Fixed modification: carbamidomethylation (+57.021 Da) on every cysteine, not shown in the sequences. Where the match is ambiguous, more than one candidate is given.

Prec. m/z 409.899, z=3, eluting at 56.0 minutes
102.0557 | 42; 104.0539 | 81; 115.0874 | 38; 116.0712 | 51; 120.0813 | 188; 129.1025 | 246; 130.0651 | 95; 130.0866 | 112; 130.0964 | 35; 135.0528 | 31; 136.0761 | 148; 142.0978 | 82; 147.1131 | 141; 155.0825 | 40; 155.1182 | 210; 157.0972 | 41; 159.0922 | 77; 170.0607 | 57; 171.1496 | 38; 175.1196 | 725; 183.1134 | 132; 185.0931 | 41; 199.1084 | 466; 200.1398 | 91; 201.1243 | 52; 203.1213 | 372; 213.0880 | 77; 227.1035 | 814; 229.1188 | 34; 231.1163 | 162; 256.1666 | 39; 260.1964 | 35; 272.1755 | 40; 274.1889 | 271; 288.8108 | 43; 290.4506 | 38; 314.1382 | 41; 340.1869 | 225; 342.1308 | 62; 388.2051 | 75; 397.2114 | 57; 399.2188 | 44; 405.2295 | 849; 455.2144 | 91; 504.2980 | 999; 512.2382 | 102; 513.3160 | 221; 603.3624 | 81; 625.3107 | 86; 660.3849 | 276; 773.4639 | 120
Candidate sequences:
- IDPELGVVMVR [99%]
PTMs: none | Chemical formula: C54H94N14O16S | Share of listed intensity explained: 75% | Bonds covered: 8 of 10 | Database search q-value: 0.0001 | Neutral mass: 1226.675 Da | Order not fixed by the main ion series: I1-D2, P3-E4
Identified fragments: 102.0557 imm(E), 104.0539 imm(M), 129.1025 GV-CO internal, 157.0972 GV internal, 175.1196 y1, 185.0931 DP-CO internal, 199.1084 PE-CO internal, 201.1243 a2, 203.1213 y3 2+, 213.0880 DP internal, 227.1035 PE internal, 229.1188 b2, 231.1163 VM internal, 256.1666 GVV internal, 274.1889 y2, 340.1869 PEL internal, 342.1308 DPE internal, 388.2051 y3-NH3, 397.2114 PELG internal, 405.2295 y3, 455.2144 b4, 504.2980 y4, 603.3624 y5, 625.3107 b6, 660.3849 y6, 773.4639 y7

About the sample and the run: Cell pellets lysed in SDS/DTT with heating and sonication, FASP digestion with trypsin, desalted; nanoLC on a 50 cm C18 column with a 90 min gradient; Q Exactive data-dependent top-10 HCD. Experimental condition: organism: Treponema sp. T19; material: cell pellet. Digest: trypsin. Mass spectrometer: Q Exactive.